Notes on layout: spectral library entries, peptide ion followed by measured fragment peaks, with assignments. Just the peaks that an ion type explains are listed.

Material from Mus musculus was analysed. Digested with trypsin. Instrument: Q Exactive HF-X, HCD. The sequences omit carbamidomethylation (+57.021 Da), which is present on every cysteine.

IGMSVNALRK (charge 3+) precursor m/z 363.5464
104.053;19 immonium M
129.102;36 y(1)-H2O
143.118;11 a(2)
147.113;21 y(1)
159.113;33 internal-SV-CO
161.074;52 internal-GM-CO
171.113;16 b(2)
187.108;13 internal-SV
189.069;35 internal-GM
208.653;22 y(3)++
258.091;21 internal-GMS-H2O
276.102;29 internal-GMS
301.192;11 y(5)++
303.214;15 y(2)
350.726;13 y(6)++
394.243;48 y(7)++
416.298;26 y(3)
459.762;10 y(8)++
487.338;31 y(4)
488.273;71 y(9)++
584.351;20 y(5)-NH3
601.378;100 y(5)
700.446;33 y(6)
770.453;10 y(7)-NH3
787.479;77 y(7)
Estimated confidence: 0.99

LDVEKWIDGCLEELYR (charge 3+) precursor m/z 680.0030
133.043;13 immonium C(cam)
136.076;25 immonium Y
159.092;17 immonium W
175.119;32 y(1)
201.123;52 a(2)
215.139;28 internal-LE-CO
229.119;70 b(2)
240.136;20 internal-EK-H2O
243.135;16 internal-LE
258.145;13 internal-EK
328.186;13 b(3)
338.183;25 y(2)
451.265;29 y(3)
543.294;17 internal-VEKW
580.311;66 y(4)
709.351;100 y(5)
771.399;26 b(6)
791.395;16 y(12)++
822.429;65 y(6)
855.912;15 y(13)++
905.455;11 y(14)++
905.960;16 y(14)++ isotope
962.965;17 y(15)++
982.464;19 y(7)
1039.482;34 y(8)
1154.520;29 y(9)
1216.551;16 b(10)
1267.599;16 y(10)
1453.650;16 y(11)
Estimated confidence: 0.99